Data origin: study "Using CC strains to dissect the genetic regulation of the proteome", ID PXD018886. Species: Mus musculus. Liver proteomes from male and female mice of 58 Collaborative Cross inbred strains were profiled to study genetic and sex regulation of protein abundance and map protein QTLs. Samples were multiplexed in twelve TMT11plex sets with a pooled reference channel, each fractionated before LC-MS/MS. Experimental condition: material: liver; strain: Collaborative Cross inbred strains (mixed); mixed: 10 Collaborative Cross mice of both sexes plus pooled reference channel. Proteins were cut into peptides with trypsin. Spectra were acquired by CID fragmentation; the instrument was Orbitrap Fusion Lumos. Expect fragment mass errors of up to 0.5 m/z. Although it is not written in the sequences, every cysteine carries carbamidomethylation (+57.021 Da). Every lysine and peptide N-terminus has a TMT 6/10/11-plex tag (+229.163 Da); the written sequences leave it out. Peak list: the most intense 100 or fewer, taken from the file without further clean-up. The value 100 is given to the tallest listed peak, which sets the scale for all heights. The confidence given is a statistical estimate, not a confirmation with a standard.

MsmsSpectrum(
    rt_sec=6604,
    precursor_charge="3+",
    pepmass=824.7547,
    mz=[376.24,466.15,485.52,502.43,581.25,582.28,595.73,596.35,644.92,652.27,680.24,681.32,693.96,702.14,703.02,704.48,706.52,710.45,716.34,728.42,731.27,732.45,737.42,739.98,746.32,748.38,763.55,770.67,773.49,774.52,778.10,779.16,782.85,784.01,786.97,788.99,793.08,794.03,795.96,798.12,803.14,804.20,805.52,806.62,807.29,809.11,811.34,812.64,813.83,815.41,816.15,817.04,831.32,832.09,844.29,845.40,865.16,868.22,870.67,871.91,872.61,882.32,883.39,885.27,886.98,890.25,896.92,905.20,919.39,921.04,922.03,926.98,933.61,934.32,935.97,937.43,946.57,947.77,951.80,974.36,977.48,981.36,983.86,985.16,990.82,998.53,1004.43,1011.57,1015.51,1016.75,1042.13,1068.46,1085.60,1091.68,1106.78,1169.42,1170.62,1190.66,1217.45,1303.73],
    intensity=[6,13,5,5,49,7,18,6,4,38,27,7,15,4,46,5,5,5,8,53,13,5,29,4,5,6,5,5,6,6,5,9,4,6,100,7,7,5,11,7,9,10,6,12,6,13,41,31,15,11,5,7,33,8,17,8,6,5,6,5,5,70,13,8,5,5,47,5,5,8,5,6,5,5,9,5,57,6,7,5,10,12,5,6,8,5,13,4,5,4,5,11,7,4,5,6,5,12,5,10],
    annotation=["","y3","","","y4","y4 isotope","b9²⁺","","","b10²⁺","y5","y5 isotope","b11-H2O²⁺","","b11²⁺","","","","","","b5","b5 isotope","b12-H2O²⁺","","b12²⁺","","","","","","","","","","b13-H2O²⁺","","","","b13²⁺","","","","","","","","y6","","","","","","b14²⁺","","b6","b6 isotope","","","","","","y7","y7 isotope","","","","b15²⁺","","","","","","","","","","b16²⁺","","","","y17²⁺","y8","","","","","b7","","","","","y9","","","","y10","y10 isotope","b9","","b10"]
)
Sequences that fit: {"TGMVLLCGEITSVAMVDYQR": "high, 99%"}
PTMs: only the fixed ones | Chemical formula: C103[13C]4H179N26[15N]O33S3 | Theoretical neutral mass: 2471.2425 Da | Intensity explained: 60% | Bond coverage: 13 of 19 | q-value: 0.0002 | Protein's organism: Mus musculus | Observed mass: 2471.242 Da